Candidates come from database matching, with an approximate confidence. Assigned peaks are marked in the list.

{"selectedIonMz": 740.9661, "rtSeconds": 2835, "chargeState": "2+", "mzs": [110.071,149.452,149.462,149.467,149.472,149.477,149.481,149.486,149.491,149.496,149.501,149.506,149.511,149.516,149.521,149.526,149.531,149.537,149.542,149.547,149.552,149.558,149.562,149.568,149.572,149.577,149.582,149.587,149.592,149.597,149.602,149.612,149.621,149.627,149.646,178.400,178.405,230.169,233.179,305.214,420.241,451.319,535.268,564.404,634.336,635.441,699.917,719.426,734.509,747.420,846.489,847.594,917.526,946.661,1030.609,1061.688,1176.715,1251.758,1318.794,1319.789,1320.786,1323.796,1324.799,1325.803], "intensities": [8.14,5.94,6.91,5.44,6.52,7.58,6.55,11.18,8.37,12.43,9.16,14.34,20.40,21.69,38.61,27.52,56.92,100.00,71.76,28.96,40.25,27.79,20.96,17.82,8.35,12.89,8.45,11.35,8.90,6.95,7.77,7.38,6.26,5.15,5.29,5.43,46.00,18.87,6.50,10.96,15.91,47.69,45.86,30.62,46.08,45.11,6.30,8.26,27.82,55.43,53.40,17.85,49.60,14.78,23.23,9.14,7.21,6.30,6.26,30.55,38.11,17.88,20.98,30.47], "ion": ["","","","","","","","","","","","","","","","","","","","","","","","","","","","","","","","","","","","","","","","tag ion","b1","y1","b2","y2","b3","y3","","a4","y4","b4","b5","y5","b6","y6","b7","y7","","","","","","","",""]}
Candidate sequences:
1) [+304.2071]-DDVIVALK[+304.2071] | 99%
PTMs: a TMTpro tag on the N-terminus and a TMTpro tag on K8
Formula: C55[13C]14H119N11[15N]4O19
Bond coverage: 7 of 7
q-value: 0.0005
Organism: Homo sapiens
Order taken from the database: none

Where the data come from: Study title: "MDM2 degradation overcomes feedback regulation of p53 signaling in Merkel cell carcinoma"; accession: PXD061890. Sample organism: Homo sapiens. The digest was prepared with trypsin. Run on Orbitrap Fusion Lumos, fragmented with HCD.